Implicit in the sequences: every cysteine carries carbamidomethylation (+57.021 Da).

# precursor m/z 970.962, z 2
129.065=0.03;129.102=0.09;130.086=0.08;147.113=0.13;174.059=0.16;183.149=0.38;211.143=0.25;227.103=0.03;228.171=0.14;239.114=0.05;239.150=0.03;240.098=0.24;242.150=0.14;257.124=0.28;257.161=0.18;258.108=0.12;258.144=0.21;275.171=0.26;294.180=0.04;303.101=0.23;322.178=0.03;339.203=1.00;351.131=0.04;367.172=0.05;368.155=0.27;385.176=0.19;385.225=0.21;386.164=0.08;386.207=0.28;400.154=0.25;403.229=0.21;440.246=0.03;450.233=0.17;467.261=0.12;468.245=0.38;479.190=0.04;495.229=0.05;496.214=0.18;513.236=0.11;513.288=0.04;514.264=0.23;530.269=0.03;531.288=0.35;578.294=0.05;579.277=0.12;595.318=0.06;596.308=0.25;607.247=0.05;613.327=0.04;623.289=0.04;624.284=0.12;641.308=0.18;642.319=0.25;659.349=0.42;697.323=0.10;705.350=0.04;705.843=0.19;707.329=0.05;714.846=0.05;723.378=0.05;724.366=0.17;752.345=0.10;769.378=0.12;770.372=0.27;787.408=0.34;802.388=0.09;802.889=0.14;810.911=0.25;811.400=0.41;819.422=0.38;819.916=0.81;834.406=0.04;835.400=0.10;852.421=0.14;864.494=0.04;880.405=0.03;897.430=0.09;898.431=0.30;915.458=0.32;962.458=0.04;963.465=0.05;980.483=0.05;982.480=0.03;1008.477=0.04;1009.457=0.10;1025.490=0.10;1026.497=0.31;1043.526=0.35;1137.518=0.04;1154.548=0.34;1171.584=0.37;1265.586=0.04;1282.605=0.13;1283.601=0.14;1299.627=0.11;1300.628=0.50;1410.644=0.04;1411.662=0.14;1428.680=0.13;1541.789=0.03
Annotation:
y1 +K	147.113
y2 +Q	275.171
y3 +Q	403.229
y4 +Q	531.288
y5 +Q	659.349
y6 +Q	787.408
y7 +Q	915.458
y8 +Q	1043.526
y9 +Q	1171.584
y10 +Q[Deamidated]	1300.628
y11 +Q	1428.680
y11^2+	714.846
b2 +QQ	257.124
b3 +Q	385.176
b4 +Q	513.236
b5 +Q	641.308
b11	1410.644
y1-H2O	129.102
y1-NH3	130.086
y2-H2O	257.161
y2-NH3	258.144
y3-NH3	386.207
y4-NH3	514.264
y5-NH3	642.319
y6-NH3	770.372
y7-NH3	898.431
y8-NH3	1026.497
y9-NH3	1154.548
y10-NH3	1283.601
y11-NH3	1411.662
b2-H2O	239.114
b2-NH3	240.098
b3-H2O	367.172
b3-NH3	368.155
b4-H2O	495.229
b4-NH3	496.214
b5-H2O	623.289
b5-NH3	624.284
b6-H2O	752.345
b7-H2O	880.405
prec-NH3^2+	962.458
internal QQ[Deamidated]	258.108
internal QQQ[Deamidated]	386.164
Candidate peptides:
  QQQQQQ[Deamidated]QQQQQQQQK [98%]
Modifications: deamidation on Q6; Share of listed intensity explained: 50%; Backbone bonds with an ion: 13 of 14; Measured neutral mass: 1939.909 Da; Stretches of unproven order: none

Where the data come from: Sample from Homo sapiens. Ions fragmented via HCD.